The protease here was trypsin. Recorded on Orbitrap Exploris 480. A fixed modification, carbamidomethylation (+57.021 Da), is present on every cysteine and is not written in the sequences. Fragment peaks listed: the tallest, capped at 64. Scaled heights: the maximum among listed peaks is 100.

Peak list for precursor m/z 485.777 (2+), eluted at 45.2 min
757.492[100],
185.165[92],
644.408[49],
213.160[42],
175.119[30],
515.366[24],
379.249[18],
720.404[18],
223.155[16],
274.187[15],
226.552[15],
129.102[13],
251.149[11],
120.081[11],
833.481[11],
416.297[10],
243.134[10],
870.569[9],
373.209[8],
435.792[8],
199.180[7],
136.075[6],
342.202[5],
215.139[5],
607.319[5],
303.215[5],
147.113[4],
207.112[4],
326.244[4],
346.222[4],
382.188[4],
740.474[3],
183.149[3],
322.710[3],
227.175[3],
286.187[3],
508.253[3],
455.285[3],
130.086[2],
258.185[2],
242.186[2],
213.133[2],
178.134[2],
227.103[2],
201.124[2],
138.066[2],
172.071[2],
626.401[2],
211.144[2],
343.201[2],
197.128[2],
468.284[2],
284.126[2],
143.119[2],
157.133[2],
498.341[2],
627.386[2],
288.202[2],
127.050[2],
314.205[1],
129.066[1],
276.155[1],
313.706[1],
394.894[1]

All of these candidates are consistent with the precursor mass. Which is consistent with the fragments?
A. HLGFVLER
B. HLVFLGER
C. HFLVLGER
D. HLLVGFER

D
b and y ions with a match: 4 for A, 4 for B, 2 for C and 6 for D.

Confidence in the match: 99%
Assigned peaks:
120.081  imm(F)
175.119  y1
223.155  a2
251.149  b2
346.222  b3-H2O
508.253  y4
607.319  y5
720.404  y6
833.481  y7